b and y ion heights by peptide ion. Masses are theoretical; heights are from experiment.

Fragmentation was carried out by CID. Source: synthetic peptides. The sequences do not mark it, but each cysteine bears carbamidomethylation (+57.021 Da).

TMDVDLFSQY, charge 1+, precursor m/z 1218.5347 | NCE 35
397.172 3 y3
447.191 2 b4
544.240 31 y4
562.218 12 b5
657.324 46 y5
675.302 26 b6
772.351 9 y6
822.370 79 b7
871.420 7 y7
909.402 36 b8
986.447 6 y8
1037.461 100 b9

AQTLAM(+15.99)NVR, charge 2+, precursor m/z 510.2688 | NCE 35
200.103 28 b2
301.151 17 b3
388.230 11 y3
410.721 11 y7²⁺
414.235 6 b4
535.266 17 y4
606.303 56 y5
719.387 39 y6
820.435 100 y7
845.419 6 b8

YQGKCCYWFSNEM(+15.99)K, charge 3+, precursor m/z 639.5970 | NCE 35
292.129 13 b2
294.148 3 y2
349.151 1 b3
386.171 4 y6²⁺
479.210 3 y7²⁺
480.689 6 b7²⁺
537.234 5 y4
560.742 9 y8²⁺
573.728 19 b8²⁺
624.266 34 y5
647.263 1 b9²⁺
690.779 2 b10²⁺
720.773 1 y10²⁺
771.334 46 y6
784.820 1 y11²⁺
797.307 2 b6
812.321 3 b12²⁺
813.331 100 y12²⁺
877.360 6 y13²⁺
885.839 4 b13²⁺
957.413 14 y7
960.370 6 b7
1146.450 2 b8

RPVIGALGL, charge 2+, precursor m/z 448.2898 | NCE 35
132.102 4 y1
189.123 46 y2
254.161 5 b2
297.690 2 b6²⁺
302.207 19 y3
353.230 6 b3
354.232 12 b7²⁺
373.245 3 y4
382.742 58 b8²⁺
430.266 10 y5
466.314 13 b4
523.335 3 b5
543.350 6 y6
594.372 37 b6
642.419 3 y7
707.456 100 b7
764.478 43 b8

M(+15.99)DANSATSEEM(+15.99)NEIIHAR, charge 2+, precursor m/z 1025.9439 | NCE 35
383.215 30 y3
496.299 35 y4
609.383 22 y5
672.814 13 y11²⁺
738.426 9 y6
758.857 9 y13²⁺
802.373 9 y14²⁺
852.469 17 y7
859.394 17 y15²⁺
894.913 100 y16²⁺
952.426 13 y17²⁺
999.504 26 y8
1128.547 30 y9
1257.589 13 y10
1344.621 48 y11
1445.669 35 y12
1516.706 17 y13
1555.589 9 b14
1603.738 9 y14
1668.673 9 b15
1805.732 9 b16
1876.769 4 b17

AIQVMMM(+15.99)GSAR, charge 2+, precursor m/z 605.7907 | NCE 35
175.119 4 y1
185.128 5 b2
246.156 14 y2
313.187 37 b3
333.188 17 y3
334.646 5 y6²⁺
390.210 42 y4
400.167 5 y7²⁺
412.255 32 b4
449.701 2 y8²⁺
513.730 100 y9²⁺
537.245 38 y5
543.296 44 b5
570.272 13 y10²⁺
668.285 82 y6
674.336 23 b6
799.326 85 y7
821.372 35 b7
878.393 17 b8
898.394 71 y8
965.425 21 b9
1026.453 18 y9
1036.462 7 b10

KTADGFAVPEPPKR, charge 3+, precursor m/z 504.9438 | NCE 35
175.119 2 y1
249.163 15 y4²⁺
346.174 4 b7²⁺
362.211 100 y6²⁺
395.708 3 b8²⁺
400.267 4 y3
411.745 6 y7²⁺
416.214 3 b4
444.235 1 b9²⁺
473.235 1 b5
497.319 37 y4
549.309 5 y10²⁺
606.822 3 y11²⁺
620.304 5 b6
626.362 6 y5
642.341 9 y12²⁺
691.341 39 b7
692.865 38 y13²⁺
723.415 71 y6
790.409 48 b8
822.483 1 y7
1016.505 4 b10